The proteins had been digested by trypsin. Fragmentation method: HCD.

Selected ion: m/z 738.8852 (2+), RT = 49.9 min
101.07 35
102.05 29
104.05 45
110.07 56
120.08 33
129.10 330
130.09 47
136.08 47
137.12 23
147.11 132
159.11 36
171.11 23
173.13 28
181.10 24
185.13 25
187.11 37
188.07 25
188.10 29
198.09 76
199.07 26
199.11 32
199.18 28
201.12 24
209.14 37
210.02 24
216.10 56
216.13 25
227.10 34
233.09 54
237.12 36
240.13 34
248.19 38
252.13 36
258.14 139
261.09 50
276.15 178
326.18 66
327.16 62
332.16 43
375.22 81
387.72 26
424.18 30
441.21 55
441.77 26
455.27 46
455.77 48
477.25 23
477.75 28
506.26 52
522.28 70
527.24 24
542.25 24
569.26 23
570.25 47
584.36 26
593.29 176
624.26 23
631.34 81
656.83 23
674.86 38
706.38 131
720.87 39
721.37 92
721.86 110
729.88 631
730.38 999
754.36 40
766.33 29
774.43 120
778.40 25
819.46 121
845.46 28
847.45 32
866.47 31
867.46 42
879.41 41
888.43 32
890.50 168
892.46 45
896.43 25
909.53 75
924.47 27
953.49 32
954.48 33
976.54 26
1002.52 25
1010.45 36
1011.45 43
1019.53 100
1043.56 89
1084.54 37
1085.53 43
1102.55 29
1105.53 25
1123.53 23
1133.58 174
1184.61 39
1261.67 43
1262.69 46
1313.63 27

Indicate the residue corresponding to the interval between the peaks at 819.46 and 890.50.
Gap 71.04: alanine (A), residue mass 71.04.

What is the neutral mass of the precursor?
From (m/z − 1.00728) × 2 we get 1475.756 Da.

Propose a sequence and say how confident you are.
{"QSKNEALLSMVEK": "high"}

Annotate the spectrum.
101.07	a1
102.05	immonium E
104.05	immonium M
129.10	y1-H2O
130.09	y1-NH3
147.11	y1
173.13	internal LS-CO
185.13	internal AL
188.10	a2
198.09	b2-H2O
199.07	b2-NH3
201.12	internal LS
216.10	b2
216.13	internal SK
258.14	y2-H2O
276.15	y2
326.18	b3-H2O
327.16	b3-NH3
332.16	internal LSM
375.22	y3
441.21	b4-NH3
477.25	b9-H2O++
477.75	b9-NH3++
506.26	y4
569.26	b5-H2O
570.25	b5-NH3
593.29	y5
631.34	y11++
656.83	b12-H2O++
674.86	y12++
706.38	y6
729.88	p-H2O++
730.38	p-NH3++
819.46	y7
866.47	b8-H2O
867.46	b8-NH3
890.50	y8
953.49	b9-H2O
954.48	b9-NH3
1002.52	y9-NH3
1019.53	y9
1084.54	b10-H2O
1085.53	b10-NH3
1102.55	b10
1133.58	y10
1261.67	y11
1313.63	b12-NH3

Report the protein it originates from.
Caspase recruitment domain-containing protein 8 (CARD8, Q9Y2G2), residues 496 to 508.

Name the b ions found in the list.
b2 and b10.